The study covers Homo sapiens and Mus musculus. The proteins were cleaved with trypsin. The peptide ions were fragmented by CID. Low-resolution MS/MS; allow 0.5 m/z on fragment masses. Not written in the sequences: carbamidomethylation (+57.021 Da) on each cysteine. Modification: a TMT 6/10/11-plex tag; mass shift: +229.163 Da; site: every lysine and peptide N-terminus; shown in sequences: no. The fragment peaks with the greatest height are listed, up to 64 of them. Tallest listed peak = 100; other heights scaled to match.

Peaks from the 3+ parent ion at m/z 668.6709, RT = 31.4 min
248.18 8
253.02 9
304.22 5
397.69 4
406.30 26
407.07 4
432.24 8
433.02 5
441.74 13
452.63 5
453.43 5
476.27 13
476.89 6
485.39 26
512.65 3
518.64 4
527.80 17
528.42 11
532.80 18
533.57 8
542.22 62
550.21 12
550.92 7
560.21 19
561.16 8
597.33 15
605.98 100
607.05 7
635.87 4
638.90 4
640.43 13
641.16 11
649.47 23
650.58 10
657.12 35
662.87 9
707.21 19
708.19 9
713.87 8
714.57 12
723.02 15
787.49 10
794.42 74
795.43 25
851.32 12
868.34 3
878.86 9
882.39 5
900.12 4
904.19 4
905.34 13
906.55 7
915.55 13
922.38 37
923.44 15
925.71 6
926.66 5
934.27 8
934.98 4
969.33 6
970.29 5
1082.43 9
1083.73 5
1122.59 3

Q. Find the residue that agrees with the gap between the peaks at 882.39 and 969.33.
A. Subtraction gives 86.94, which matches the residue mass of serine (S) (87.03).

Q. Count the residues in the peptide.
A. The peptide has 15 residues.

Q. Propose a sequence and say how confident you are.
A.
1. HDTLDASLQSFQQER | 99%

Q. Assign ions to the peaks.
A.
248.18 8 ?
253.02 9 ?
304.22 5 y2+
397.69 4 ?
406.30 26 b5++
407.07 4 ?
432.24 8 y3+
433.02 5 ?
441.74 13 b6++
452.63 5 ?
453.43 5 ?
476.27 13 b7-H2O++
476.89 6 ?
485.39 26 b7++
512.65 3 ?
518.64 4 ?
527.80 17 ?
528.42 11 ?
532.80 18 b8-H2O++
533.57 8 ?
542.22 62 b8++
550.21 12 ?
550.92 7 ?
560.21 19 y4+
561.16 8 y4+ isotope
597.33 15 ?
605.98 100 b9++
607.05 7 ?
635.87 4 ?
638.90 4 ?
640.43 13 b10-H2O++
641.16 11 ?
649.47 23 b10++
650.58 10 ?
657.12 35 ?
662.87 9 prec-H2O+++
707.21 19 y5+
708.19 9 y5+ isotope
713.87 8 ?
714.57 12 ?
723.02 15 b11++
787.49 10 ?
794.42 74 y6+
795.43 25 y6+ isotope
851.32 12 b13++
868.34 3 ?
878.86 9 ?
882.39 5 b6+
900.12 4 ?
904.19 4 ?
905.34 13 y7-NH3+
906.55 7 ?
915.55 13 b14++
922.38 37 y7+
923.44 15 y7+ isotope
925.71 6 ?
926.66 5 ?
934.27 8 ?
934.98 4 ?
969.33 6 b7+
970.29 5 b7+ isotope
1082.43 9 b8+
1083.73 5 ?
1122.59 3 y9+